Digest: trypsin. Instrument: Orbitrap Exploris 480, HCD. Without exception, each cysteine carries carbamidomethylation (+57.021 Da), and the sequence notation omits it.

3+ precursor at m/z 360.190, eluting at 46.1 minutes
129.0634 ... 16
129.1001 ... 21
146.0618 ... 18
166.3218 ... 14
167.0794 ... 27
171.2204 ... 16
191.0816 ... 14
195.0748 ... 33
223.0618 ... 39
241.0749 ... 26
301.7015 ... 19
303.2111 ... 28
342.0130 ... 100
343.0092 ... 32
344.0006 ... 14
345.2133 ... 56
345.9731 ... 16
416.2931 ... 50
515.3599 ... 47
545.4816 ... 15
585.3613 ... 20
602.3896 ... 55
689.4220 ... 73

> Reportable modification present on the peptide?
No, none to report.

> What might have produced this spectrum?
1. EEMSSVLRK (99%)

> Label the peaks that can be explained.
y_2 303.2111 | y_3 416.2931 | y_4 515.3599 | y_5 602.3896 | y_5²⁺ 301.7015 | y_6 689.4220 | y_6²⁺ 345.2133 | y_1-H2O 129.1001 | y_5-NH3 585.3613 | b_2-H2O 241.0749